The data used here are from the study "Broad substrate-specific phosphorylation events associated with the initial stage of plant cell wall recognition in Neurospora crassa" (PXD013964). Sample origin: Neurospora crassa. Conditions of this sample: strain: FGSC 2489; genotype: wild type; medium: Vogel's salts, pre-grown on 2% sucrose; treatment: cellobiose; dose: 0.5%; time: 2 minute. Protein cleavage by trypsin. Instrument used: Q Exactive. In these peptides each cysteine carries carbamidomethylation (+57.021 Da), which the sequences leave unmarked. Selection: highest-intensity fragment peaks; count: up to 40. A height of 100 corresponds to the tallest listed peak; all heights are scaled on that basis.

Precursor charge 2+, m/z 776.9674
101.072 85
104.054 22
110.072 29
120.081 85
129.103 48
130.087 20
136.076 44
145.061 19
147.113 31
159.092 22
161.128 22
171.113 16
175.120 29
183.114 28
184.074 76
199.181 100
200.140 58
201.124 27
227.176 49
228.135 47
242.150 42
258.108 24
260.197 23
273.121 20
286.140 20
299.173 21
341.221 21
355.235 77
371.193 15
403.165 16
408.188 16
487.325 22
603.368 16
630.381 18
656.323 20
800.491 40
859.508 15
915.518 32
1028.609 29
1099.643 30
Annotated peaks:
- y1 +K, 147.113
- y2 +L, 260.197
- y4 +NI, 487.325
- y5 +E(me), 630.381
- y7 +GL, 800.491
- y8 +D, 915.518
- y9 +L, 1028.609
- y10 +A, 1099.643
- b2 +II, 227.176
- b3 +Q, 355.235
- y1-H2O, 129.103
- y1-NH3, 130.087
- a2, 199.181
- internal LDG, 286.140
- internal QVA, 299.173
- internal IQV, 341.221
- internal LE(me)N, 371.193
- immonium Q, 101.072
Candidate: IIQVALDGLE(me)NILK
Conf.: high
Elemental formula: C71H125N17O21
Theoretical neutral mass: 1551.9236 Da
Precursor error: -2.2 ppm
Matched intensity: 50%
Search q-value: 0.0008
Protein match: Importin subunit alpha (NCU01249, Q1K6K3)
Protein positions: 438-451
Order taken from the database: G8-L9, N11-I12